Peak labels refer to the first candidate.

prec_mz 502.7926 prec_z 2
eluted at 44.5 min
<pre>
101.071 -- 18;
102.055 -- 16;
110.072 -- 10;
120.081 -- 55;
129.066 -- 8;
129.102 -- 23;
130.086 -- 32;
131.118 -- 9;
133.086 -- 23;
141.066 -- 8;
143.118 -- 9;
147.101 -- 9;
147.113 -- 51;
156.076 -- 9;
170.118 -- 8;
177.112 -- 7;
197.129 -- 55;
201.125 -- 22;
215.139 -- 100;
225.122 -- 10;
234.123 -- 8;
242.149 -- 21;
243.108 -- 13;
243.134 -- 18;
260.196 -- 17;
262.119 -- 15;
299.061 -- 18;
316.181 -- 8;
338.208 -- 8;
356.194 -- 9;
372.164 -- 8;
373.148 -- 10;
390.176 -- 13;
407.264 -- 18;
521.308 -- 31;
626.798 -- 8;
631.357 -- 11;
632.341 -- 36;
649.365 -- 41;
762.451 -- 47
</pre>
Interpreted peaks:
* 101.071 = Q immonium
* 102.055 = a1
* 120.081 = F immonium
* 129.102 = y1-H2O
* 130.086 = y1-NH3
* 147.113 = y1
* 215.139 = a2
* 225.122 = b2-H2O
* 234.123 = internal-NF-CO
* 242.149 = internal-LQ
* 243.108 = internal-QN
* 243.134 = b2
* 260.196 = y2
* 262.119 = internal-NF
* 338.208 = b3-H2O
* 356.194 = internal-LQN
* 390.176 = internal-QNF
* 407.264 = y3
* 521.308 = y4
* 632.341 = y5-NH3
* 649.365 = y5
* 762.451 = y6
Top hit: ELLQNFIK
Estimated confidence: 0.98
Alternative assignments: none found
Elemental formula: C47H77N11O13
Calculated mass: 1003.5702 Da
Explained intensity: 72%
Bonds covered: 6 of 7
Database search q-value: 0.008
Precursor neutral mass: 1003.571 Da
Order taken from the database: E1-L2

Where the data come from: Digested with trypsin. The measurements used Q Exactive HF as the mass spectrometer and HCD for fragmentation.